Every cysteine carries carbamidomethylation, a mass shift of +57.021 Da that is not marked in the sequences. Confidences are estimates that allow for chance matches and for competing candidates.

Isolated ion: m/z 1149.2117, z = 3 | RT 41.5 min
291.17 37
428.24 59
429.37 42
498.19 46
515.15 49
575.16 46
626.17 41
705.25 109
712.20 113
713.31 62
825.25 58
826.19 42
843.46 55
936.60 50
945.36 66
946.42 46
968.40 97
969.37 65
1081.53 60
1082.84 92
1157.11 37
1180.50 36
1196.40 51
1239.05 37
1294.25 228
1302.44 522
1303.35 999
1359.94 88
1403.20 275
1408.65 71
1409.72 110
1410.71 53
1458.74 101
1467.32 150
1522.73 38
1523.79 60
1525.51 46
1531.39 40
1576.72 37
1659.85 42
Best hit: LGDTQQSIPGNEERFDSYPMVLGAQHFHSGK
Probability: 90%
Modifications: none; Formula: C150H225N43O49S; Precursor mass error: -0.7 ppm; Matched intensity: 56%; Cleavages seen: 11 of 30; Source protein: E3 ubiquitin-protein ligase TRIM21 (TRIM21, P19474); Order taken from the database: L1-Q5, Q6-I8, P9-Y18, P19-M20, G23-A24, S29-K31
Annotated peaks: y3 291.17, y4 428.24, b5-NH3 498.19, b5 515.15, y5 575.16, b6-NH3 626.17, y13++ 705.25, y6 712.20, b8 843.46, y9 968.40, y9 isotope 969.37, y10 1081.53, y11 1180.50, y23++ 1302.44, b24++ 1303.35, y13 1408.65

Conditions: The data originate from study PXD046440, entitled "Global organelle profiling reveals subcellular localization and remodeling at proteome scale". The study's record names Homo sapiens and Human coronavirus OC43. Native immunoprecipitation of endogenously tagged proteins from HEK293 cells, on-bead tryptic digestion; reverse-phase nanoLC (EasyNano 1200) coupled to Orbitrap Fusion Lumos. The sample: strain: HEK293; material: cells. The protease used was trypsin. Instrument used: Orbitrap Fusion Lumos. Fragmentation used: HCD. Fragment masses are of low resolution, good to about 0.5 m/z.